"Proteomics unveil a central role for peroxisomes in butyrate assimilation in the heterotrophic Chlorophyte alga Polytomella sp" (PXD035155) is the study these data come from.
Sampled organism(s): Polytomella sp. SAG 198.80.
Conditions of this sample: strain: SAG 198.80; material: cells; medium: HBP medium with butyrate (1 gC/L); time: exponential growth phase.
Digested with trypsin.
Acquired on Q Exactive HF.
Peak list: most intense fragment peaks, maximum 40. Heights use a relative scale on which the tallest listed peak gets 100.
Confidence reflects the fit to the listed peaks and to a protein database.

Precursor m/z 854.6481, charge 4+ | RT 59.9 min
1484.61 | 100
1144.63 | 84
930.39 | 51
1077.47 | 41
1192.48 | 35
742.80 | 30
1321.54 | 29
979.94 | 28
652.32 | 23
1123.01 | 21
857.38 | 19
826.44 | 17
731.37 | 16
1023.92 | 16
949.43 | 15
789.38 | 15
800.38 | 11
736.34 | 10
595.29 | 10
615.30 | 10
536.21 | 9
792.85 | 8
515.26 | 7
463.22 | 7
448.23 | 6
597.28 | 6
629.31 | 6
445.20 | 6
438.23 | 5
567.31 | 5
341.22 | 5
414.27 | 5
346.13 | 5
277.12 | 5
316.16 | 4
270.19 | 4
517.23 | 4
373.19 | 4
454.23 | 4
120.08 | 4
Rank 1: AVTDEVLAGPFAAQSVFEVYEDQC(cam)HGFMAAR
Confidence: fairly high, 90%
Precursor error: -0.5 ppm; Intensity explained: 66%; Protein: Dienelactone hydrolase domain-containing protein (PPAR00522_LOCUS7713, A0A7S0UT84); Location: 189-219
Assigned peaks:
1484.61 | 100 [y_12]
1144.63 | 84 [none]
930.39 | 51 [y_15²⁺]
1077.47 | 41 [y_9]
1192.48 | 35 [y_10]
742.80 | 30 [y_12²⁺]
1321.54 | 29 [y_11]
979.94 | 28 [y_16²⁺]
652.32 | 23 [y_6]
1123.01 | 21 [y_19²⁺]
857.38 | 19 [none]
826.44 | 17 [none]
731.37 | 16 [none]
1023.92 | 16 [none]
949.43 | 15 [y_8]
789.38 | 15 [y_7]
800.38 | 11 [none]
736.34 | 10 [none]
595.29 | 10 [y_5]
615.30 | 10 [b_6]
536.21 | 9 [none]
792.85 | 8 [none]
515.26 | 7 [int(PFAAQ)]
463.22 | 7 [none]
448.23 | 6 [y_4]
597.28 | 6 [b_6-H2O]
629.31 | 6 [none]
445.20 | 6 [none]
438.23 | 5 [none]
567.31 | 5 [none]
341.22 | 5 [int(VLAG)]
414.27 | 5 [none]
346.13 | 5 [int(TDE)]
277.12 | 5 [int(FE)]
316.16 | 4 [int(PFA)]
270.19 | 4 [none]
517.23 | 4 [none]
373.19 | 4 [int(AGPF)]
454.23 | 4 [none]
120.08 | 4 [imm F]